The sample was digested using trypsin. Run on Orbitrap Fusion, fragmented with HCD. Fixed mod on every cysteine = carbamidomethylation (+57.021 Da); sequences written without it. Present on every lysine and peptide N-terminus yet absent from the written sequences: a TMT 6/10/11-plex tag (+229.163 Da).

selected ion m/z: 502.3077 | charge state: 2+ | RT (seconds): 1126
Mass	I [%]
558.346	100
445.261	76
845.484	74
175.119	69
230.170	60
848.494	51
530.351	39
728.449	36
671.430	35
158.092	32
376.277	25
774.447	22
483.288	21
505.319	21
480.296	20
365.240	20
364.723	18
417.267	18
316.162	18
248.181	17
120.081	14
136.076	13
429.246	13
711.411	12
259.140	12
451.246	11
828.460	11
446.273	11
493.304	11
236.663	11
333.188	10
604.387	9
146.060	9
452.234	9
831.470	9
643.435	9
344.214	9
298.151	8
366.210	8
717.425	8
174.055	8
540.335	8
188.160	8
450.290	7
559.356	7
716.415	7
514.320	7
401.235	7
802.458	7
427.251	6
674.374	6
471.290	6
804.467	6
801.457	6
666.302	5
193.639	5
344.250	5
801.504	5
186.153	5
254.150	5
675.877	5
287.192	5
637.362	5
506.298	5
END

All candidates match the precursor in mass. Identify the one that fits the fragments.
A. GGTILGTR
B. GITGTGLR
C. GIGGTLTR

Choice A (GGTILGTR). b and y ions matched to peaks: 11 for A, 6 for B and 5 for C.

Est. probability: 0.99
Peak labels:
158.092 → y1-NH3
175.119 → y1
230.170 → tag ion
259.140 → y2-NH3
287.192 → b1
316.162 → y3-NH3
333.188 → y3
344.214 → b2
417.267 → a3
427.251 → b3-H2O
429.246 → y4-NH3
445.261 → b3
446.273 → y4
493.304 → prec-H2O(2+)
530.351 → a4
540.335 → b4-H2O
558.346 → b4
559.356 → y5
643.435 → a5
671.430 → b5
717.425 → y7
728.449 → b6